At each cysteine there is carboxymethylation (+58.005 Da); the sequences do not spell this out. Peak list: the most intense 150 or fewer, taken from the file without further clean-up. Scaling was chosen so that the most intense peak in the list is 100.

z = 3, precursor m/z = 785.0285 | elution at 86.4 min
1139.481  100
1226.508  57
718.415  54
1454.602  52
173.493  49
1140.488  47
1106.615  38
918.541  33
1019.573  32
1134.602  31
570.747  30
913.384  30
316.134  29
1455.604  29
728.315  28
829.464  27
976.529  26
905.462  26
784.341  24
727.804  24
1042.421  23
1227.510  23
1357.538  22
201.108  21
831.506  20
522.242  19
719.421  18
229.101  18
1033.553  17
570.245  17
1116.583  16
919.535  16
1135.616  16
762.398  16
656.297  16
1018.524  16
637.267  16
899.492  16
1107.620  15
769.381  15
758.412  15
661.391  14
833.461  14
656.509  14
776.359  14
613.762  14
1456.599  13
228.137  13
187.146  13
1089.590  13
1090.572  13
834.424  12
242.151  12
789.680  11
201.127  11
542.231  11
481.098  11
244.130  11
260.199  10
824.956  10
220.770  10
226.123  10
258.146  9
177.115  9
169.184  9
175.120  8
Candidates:
1) LQTTDNLLPMSPEEFDEMSR: 99%
Modified residues: none | Theoretical neutral mass: 2352.0614 Da | Error: +1.0 ppm | Intensity explained: 41% | Bonds covered: 10 of 19 | Protein: Signal transducer and activator of transcription 1 (Stat1, P42225) | Observed mass: 2352.064 Da | Order not shown by the fragments: L1-Q2, T3-L8, E14-F15, E17-S19
Fragment annotation:
1139.481,y_9+
1226.508,y_10+
1454.602,y_12+
1140.488,y_9+ M+1
913.384,y_7+
316.134,int. PMS
1455.604,y_12+ M+1
727.804,y_12++
1042.421,y_8+
1227.510,y_10+ M+1
1357.538,y_11+
522.242,y_4+
570.245,y_9++
656.297,b_6-NH3+
637.267,y_5+
899.492,b_8+
769.381,b_7-NH3+
613.762,y_10++
1456.599,y_12+ M+2
242.151,b_2+
542.231,int. PMSPE
175.120,y_1+

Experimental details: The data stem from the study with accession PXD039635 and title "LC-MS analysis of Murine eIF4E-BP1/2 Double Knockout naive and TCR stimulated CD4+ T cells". Sampled organism(s): Mus musculus. Sample conditions: material: CD4+ T cells. Proteolysis: trypsin. Instrument: Orbitrap Fusion.